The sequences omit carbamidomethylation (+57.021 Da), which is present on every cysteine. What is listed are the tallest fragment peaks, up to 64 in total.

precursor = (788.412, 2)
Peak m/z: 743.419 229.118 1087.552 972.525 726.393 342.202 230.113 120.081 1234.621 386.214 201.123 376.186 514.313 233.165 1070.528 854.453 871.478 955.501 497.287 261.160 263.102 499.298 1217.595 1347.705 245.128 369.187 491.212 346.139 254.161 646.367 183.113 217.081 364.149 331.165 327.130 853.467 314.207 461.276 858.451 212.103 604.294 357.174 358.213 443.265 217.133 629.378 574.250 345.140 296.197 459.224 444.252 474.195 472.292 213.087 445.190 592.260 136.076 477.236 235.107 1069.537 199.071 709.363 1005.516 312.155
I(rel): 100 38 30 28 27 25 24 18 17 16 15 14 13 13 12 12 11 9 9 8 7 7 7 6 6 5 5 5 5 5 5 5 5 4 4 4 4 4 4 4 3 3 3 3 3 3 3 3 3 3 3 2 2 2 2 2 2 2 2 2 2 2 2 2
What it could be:
- LDLFDTQPFLRPN | almost certain, 99%
Modified residues: none
Molecular formula: C73H110N18O21
Intensity explained: 89%
Cleavages seen: 10 of 12
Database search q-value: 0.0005
Protein: NFX1-type zinc finger-containing protein 1 isoform X1 (LOC118268862, A0A9R0EJV6)
Protein positions: 327-339
Peptide ends: one end was not made by the enzyme
Order not shown by the fragments: L1-D2, P12-N13
Matched peaks:
  120.08 imm(F)
  199.07 int DT-H2O
  201.12 a(2)
  212.10 y(2)-H2O
  213.09 y(2)-NH3
  217.08 int DT
  217.13 int PF-CO
  229.12 b(2)
  230.11 y(2)
  233.17 int LF-CO
  235.11 int FD-CO
  245.13 int PF
  254.16 int RP
  261.16 int LF
  263.10 int FD
  314.21 a(3)
  327.13 int DTQ-H2O
  342.20 b(3)
  345.14 int DTQ
  346.14 int FDT-H2O
  358.21 int PFL
  364.15 int FDT
  369.19 y(3)-NH3
  376.19 int DLF
  386.21 y(3)
  477.24 int LFDT
  491.21 int DLFD
  499.30 y(4)
  514.31 int PFLR
  604.29 b(5)
  646.37 y(5)
  726.39 y(6)-NH3
  743.42 y(6)
  854.45 y(7)-NH3
  871.48 y(7)
  955.50 y(8)-NH3
  972.53 y(8)
  1069.54 y(9)-H2O
  1070.53 y(9)-NH3
  1087.55 y(9)
  1217.60 y(10)-NH3
  1234.62 y(10)
  1347.71 y(11)

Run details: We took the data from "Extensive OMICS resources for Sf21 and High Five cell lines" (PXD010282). Organisms in this study: Spodoptera frugiperda and Trichoplusia ni. The sample: strain: Sf21; material: cells; extract: tryptic peptides, high pH reversed-phase prefractionated; method: MaxQuant Andromeda peak list, HCD FTMS. Proteins were cut into peptides with trypsin. Fragment m/z values are singly charged equivalents where a charge could be assigned, and as recorded otherwise.